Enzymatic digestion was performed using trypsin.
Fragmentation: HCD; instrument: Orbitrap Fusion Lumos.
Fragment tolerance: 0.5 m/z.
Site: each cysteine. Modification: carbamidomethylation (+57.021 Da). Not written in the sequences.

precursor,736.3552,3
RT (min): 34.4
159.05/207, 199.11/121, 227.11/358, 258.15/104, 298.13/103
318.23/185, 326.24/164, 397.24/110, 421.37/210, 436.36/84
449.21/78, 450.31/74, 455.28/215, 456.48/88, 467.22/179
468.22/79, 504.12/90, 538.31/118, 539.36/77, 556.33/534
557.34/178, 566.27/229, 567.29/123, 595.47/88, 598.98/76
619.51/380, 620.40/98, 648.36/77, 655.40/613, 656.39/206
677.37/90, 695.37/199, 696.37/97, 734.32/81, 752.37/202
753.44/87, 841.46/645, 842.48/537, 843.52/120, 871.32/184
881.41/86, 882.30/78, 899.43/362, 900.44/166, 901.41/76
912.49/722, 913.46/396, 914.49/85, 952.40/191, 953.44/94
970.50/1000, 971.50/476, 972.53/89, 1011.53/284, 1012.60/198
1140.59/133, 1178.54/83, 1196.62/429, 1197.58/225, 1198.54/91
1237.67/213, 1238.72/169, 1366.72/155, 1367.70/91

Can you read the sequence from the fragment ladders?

The precursor appears at m/z 736.3552 with charge 3+; its neutral mass is 2206.044 Da.

y series, C-terminal end first, starting from the mass of water plus a proton (19.018):
y(n) 318.23: +299.21 = maybe L/I + W; order not shown
y(n) 455.28: +137.05 = H
y(n) 556.33: +101.05 = T
y(n) 655.40: +99.07 = V
y(n) 841.46: +186.06 = W
y(n) 912.49: +71.03 = A
y(n) 1011.53: +99.04 = V
y(n) 1140.59: +129.06 = E
y(n) 1237.67: +97.08 = P
End of the y ladder to MH+: 969.38 = a stretch of undetermined residues

Take a proton (1.007) as the start and read the b series from the N-terminus:
b(n) 467.22: +466.21 = a stretch of undetermined residues
b(n) 566.27: +99.05 = V
b(n) 695.37: +129.10 = E
b(n) 752.37: +57.00 = G
b(n) 899.43: +147.06 = F
b(n) 970.50: +71.07 = A
b(n) 1196.62: +226.12 = maybe E + P, or L/I + L/I; order not shown
b(n) 1366.72: +170.10 = maybe A + V, or G + L/I; order not shown

The steps fix (466.21 Da)VEGFAPEVAWVTH(299.21 Da), where a mass stands for residues that they leave open.

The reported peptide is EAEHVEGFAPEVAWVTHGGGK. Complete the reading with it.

466.21: EAEH, 466.181 by calculation
299.21: GGGK, 299.159 by calculation
Peptide mass: 2206.044 Da (calculated).

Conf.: very strong
Peaks accounted for: 159.05 (immonium W), 318.23 (y4), 421.37 (y8(2+)), 449.21 (b4-H2O), 455.28 (y5), 467.22 (b4), 538.31 (y6-H2O or a5), 556.33 (y6), 557.34 (y6 iso1), 566.27 (b5), 598.98 (b11(2+)), 619.51 (y12(2+)), 648.36 (b12(2+)), 655.40 (y7), 656.39 (y7 iso1), 677.37 (b6-H2O), 695.37 (b6), 696.37 (b6 iso1), 734.32 (b7-H2O), 752.37 (b7), 753.44 (b7 iso1), 841.46 (y8), 871.32 (y17(2+)), 881.41 (b8-H2O), 899.43 (b8), 900.44 (b8 iso1), 912.49 (y9), 913.46 (y9 iso1), 952.40 (b9-H2O), 953.44 (b9-H2O iso1), 970.50 (b9), 971.50 (b9 iso1), 1011.53 (y10), 1012.60 (y10 iso1), 1140.59 (y11), 1178.54 (b11-H2O), 1196.62 (b11), 1197.58 (b11 iso1), 1237.67 (y12), 1238.72 (y12 iso1), 1366.72 (b13), 1367.70 (b13 iso1)